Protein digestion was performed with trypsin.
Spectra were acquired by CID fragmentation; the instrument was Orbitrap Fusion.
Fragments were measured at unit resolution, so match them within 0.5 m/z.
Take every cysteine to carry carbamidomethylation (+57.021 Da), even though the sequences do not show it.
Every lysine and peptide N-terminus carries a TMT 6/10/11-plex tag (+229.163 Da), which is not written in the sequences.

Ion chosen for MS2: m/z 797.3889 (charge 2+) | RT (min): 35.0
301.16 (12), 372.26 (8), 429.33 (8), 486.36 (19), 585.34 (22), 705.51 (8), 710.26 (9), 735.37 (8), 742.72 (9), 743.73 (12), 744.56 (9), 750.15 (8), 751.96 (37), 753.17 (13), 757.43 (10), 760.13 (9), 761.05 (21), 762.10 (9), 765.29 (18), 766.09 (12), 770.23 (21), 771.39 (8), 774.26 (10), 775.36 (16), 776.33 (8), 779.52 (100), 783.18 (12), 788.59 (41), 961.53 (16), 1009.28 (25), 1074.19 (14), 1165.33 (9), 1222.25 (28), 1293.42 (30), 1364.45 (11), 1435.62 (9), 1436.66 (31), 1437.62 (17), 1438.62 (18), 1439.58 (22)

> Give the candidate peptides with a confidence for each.
AAGGVSECICNAR
Confidence in the match: very high, 99%

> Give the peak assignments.
b1	301.16
b2	372.26
b3	429.33
b4	486.36
b5	585.34
p-H2O 2+	788.59
b8	961.53
y8	1009.28
y10	1165.33
y11	1222.25
y12	1293.42

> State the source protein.
Protein crumbs homolog 2 (CRB2, Q5IJ48), residues 1190 to 1202.

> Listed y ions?
y8, y10, y11 and y12.